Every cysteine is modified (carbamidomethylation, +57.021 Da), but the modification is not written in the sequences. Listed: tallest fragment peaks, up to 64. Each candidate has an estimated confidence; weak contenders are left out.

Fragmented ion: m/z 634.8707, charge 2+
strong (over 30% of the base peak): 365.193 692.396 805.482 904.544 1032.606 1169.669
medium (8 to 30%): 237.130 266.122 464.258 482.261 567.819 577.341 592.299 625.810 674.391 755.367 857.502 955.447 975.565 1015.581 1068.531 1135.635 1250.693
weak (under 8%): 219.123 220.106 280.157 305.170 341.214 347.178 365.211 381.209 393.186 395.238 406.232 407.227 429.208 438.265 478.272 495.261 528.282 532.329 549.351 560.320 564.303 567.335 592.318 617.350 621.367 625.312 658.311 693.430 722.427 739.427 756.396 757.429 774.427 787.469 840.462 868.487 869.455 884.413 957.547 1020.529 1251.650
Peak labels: 482.261 y4; 692.396 y6; 805.482 y7; 904.544 y8; 1032.606 y9; 1169.669 y10; 237.130 b2; 365.193 b3; 464.258 b4; 577.341 b5; 674.391 b6; 787.469 b7; 975.565 b9; 1015.581 y9-17; 219.123 b2-18; 347.178 b3-18; 560.320 b5-17; 857.502 b8-17; 957.547 b9-18; 549.351 a5; 266.122 int HQ
Leading candidate: VHQVLPISTFK (99%)
PTMs: none
Molecular formula: C60H97N15O15
Intensity explained: 62%
Cleavages seen: 8 of 10
From protein: Complement component 6, duplicate 2 (LOC116034818, A0A8D0DE00)
Measured neutral mass: 1267.727 Da
Residues whose order the peaks leave open: S8-T9, F10-K11

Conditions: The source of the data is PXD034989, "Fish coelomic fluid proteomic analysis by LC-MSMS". Peptides were generated by digestion with trypsin. Spectra were acquired on timsTOF Pro.